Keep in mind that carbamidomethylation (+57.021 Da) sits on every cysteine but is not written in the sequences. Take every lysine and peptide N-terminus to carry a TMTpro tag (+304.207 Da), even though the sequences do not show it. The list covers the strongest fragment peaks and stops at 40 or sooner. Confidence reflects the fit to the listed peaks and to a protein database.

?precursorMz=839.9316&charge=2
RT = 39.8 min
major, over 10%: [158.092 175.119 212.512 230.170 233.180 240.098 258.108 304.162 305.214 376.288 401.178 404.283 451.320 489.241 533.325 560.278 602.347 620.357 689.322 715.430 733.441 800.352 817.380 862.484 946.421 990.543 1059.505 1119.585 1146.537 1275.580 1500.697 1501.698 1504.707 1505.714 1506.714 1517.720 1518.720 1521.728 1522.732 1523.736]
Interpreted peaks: {"y1-NH3": 158.09, "y1": 175.12, "int(EQ-H2O)": 240.10, "int(EQ)": 258.11, "y2": 304.16, "intact tag": 305.21, "a1": 376.29, "y3-NH3": 401.18, "b1": 404.28, "y4": 489.24, "b2": 533.33, "y5": 560.28, "b3-H2O": 602.35, "b3": 620.36, "y6": 689.32, "b4-H2O": 715.43, "b4": 733.44, "y7-NH3": 800.35, "y7": 817.38, "b5": 862.48, "y8": 946.42, "b6": 990.54, "y9": 1059.51, "b7": 1119.59, "y10": 1146.54, "y11": 1275.58}
Sequences that fit:
- VESLEQEAANER, firm
Calculated mass: 1677.8494 Da | Cleavages seen: 10 of 11 | Neutral mass: 1677.849 Da

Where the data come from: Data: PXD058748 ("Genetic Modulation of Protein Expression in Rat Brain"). Sample organism: Rattus norvegicus. Recorded for this sample: material: whole brain. The digestion used trypsin. The measurements used Orbitrap Fusion as the mass spectrometer and HCD for fragmentation.